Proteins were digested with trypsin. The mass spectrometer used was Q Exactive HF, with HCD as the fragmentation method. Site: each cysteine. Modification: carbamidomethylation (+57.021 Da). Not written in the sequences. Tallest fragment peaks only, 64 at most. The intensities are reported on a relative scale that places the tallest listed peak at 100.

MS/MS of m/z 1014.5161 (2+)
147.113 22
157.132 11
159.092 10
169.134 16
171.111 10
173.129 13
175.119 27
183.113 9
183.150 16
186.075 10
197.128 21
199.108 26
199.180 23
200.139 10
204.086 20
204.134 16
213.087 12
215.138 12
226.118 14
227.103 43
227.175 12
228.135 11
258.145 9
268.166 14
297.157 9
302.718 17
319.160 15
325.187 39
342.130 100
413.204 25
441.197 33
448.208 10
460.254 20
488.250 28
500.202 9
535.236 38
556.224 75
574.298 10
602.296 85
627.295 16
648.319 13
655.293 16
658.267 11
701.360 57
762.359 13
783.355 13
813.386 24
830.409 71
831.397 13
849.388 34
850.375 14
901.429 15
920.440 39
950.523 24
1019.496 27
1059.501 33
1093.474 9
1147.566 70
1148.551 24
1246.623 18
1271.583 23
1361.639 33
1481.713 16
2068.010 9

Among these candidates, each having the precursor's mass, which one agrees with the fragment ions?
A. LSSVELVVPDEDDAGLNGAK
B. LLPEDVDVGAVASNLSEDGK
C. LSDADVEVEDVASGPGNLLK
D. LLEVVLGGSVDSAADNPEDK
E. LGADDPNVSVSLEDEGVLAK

B, sequence LLPEDVDVGAVASNLSEDGK. Looking at matched b and y ions, we get 1 for A, 15 for B, 1 for C, 3 for D and 2 for E.

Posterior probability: 0.99
Peak annotations:
m/z 147.113: y1
m/z 204.134: y2
m/z 319.160: y3
m/z 448.208: y4
m/z 535.236: y5
m/z 648.319: y6
m/z 762.359: y7
m/z 849.388: y8
m/z 920.440: y9
m/z 1019.496: y10
m/z 1147.566: y12
m/z 1246.623: y13
m/z 1361.639: y14
m/z 901.429: y18(2+)
m/z 227.175: b2
m/z 831.397: y8-18
m/z 199.180: a2
m/z 228.135: internal VGA
m/z 258.145: internal VAS
m/z 342.130: internal PED
m/z 441.197: internal PEDV
m/z 556.224: internal PEDVD
m/z 655.293: internal PEDVDV